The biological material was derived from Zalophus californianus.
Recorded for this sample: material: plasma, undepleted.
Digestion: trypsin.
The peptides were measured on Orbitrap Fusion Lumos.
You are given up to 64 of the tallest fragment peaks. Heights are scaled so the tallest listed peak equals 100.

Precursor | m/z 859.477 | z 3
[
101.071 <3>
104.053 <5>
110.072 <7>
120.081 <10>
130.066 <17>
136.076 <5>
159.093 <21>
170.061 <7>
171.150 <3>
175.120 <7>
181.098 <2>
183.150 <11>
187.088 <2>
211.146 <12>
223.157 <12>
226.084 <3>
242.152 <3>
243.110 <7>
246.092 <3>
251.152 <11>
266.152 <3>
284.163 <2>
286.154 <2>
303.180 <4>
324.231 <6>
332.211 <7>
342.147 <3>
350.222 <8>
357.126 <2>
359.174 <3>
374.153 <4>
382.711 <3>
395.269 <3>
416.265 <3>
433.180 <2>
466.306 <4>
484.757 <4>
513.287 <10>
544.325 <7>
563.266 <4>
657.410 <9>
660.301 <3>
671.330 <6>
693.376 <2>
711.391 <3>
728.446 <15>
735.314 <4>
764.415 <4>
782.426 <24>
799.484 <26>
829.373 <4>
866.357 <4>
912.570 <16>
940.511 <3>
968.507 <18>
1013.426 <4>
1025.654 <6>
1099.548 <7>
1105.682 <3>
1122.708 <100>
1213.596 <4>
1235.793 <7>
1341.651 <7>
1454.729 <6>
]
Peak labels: 175.120 = y1 | 303.180 = y2 | 416.265 = y3 | 544.325 = y4 | 657.410 = y5 | 728.446 = y6 | 799.484 = y7 | 912.570 = y8 | 1025.654 = y9 | 1122.708 = y10 | 1235.793 = y11 | 251.152 = b2 | 350.222 = b3 | 513.287 = b4 | 711.391 = b6 | 782.426 = b7 | 968.507 = b8 | 484.757 = b8²⁺ | 1099.548 = b9 | 1213.596 = b10 | 1341.651 = b11 | 671.330 = b11²⁺ | 1454.729 = b12 | 286.154 = y2-NH3 | 1105.682 = y10-NH3 | 332.211 = b3-H2O | 693.376 = b6-H2O | 764.415 = b7-H2O | 382.711 = b7-H2O²⁺ | 223.157 = a2 | 940.511 = a8 | 183.150 = LP-CO internal | 211.146 = LP internal | 242.152 = QL internal | 243.110 = NQ internal | 246.092 = MN internal | 324.231 = LPL internal | 359.174 = TAW internal | 374.153 = MNQ internal | 395.269 = PLLA internal | 466.306 = PLLAA internal | 101.071 = imm(Q) | 104.053 = imm(M) | 110.072 = imm(H) | 136.076 = imm(Y) | 159.093 = imm(W)
Peptide call: HIVYPTAWMNQLPLLAAIQIQR
Conf.: near certain
Other possibilities: nothing close
Backbone bonds with an ion: 19 of 21; Species: Zalophus californianus; Observed mass: 2575.409 Da